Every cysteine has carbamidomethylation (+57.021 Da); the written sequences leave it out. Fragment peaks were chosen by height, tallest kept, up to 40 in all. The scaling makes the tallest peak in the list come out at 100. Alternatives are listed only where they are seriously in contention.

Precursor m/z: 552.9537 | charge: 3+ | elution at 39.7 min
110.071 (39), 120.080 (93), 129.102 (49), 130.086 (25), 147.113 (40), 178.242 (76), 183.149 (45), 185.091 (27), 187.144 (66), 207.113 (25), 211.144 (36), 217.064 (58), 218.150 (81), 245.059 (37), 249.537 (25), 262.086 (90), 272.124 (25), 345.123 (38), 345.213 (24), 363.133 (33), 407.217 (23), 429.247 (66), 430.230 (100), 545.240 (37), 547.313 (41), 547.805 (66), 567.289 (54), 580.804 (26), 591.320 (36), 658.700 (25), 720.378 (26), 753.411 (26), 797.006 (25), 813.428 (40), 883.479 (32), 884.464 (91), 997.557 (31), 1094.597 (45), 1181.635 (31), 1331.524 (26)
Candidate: M[Oxidation]NTISPLAFVHPN[Deamidated]AK, probability 98%
Precursor mass error: +3.1 ppm
Intensity explained: 70%
Bonds covered: 11 of 14
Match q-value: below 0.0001
Measured neutral mass: 1655.839 Da
Order not shown by the fragments: M1-N2, F9-V10, P12-N13
Peak labels:
110.071 39 immonium H
120.080 93 immonium F
129.102 49 y1-H2O
130.086 25 y1-NH3
147.113 40 y1
178.242 76 ?
183.149 45 internal PL-CO
185.091 27 internal SP
187.144 66 ?
207.113 25 ?
211.144 36 internal PL
217.064 58 ?
218.150 81 y2
245.059 37 b2-NH3
249.537 25 ?
262.086 90 b2
272.124 25 ?
345.123 38 b3-H2O
345.213 24 ?
363.133 33 b3
407.217 23 y7^2+
429.247 66 internal PLAF
430.230 100 y4
545.240 37 b5-H2O
547.313 41 ?
547.805 66 y10^2+
567.289 54 y5
580.804 26 ?
591.320 36 y11^2+
658.700 25 ?
720.378 26 ?
753.411 26 ?
797.006 25 ?
813.428 40 y7
883.479 32 ?
884.464 91 y8
997.557 31 y9
1094.597 45 y10
1181.635 31 y11
1331.524 26 ?

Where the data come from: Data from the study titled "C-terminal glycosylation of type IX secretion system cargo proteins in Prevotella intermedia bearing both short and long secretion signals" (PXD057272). The sample was prepared from Prevotella intermedia ATCC 25611 = DSM 20706. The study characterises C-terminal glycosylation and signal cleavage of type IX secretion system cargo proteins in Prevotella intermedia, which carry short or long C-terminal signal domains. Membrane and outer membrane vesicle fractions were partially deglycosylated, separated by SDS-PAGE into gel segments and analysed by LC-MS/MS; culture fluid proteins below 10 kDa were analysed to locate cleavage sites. Digestion enzyme: trypsin. The measurements were made on Orbitrap Fusion Lumos.